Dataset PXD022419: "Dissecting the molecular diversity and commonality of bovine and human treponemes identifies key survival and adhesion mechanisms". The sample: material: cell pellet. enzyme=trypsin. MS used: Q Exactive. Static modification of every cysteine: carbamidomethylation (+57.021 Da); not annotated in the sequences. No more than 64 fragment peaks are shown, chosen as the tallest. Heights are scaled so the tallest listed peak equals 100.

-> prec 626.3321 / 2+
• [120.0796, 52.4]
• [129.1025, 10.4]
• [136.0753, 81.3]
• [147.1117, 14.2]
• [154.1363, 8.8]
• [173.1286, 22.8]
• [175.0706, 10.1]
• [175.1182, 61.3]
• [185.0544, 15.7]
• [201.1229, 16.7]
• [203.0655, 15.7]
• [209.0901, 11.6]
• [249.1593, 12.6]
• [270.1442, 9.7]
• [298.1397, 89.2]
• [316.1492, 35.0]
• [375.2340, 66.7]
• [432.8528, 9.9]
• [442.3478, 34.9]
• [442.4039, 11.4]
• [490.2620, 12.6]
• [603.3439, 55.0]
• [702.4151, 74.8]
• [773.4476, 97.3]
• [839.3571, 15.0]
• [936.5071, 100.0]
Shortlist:
#1 DSLYAVIDSLR, 99%
Modifications: none; Theoretical neutral mass: 1250.6507 Da; Matched intensity: 80%; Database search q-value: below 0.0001; Protein match: Exonuclease SbcC (HMPREF9195_00400, A0AA87NNE3); Residues: 349-359; Observed mass: 1250.650 Da; Residues the ladder does not order: D1-S2, S9-L10
Peak assignments: 175.1182 -> y1, 375.2340 -> y3, 490.2620 -> y4, 603.3439 -> y5, 702.4151 -> y6, 773.4476 -> y7, 936.5071 -> y8, 203.0655 -> b2, 316.1492 -> b3, 185.0544 -> b2-H2O, 298.1397 -> b3-H2O, 175.0706 -> a2, 173.1286 -> SL-CO internal, 201.1229 -> SL internal, 136.0753 -> immonium Y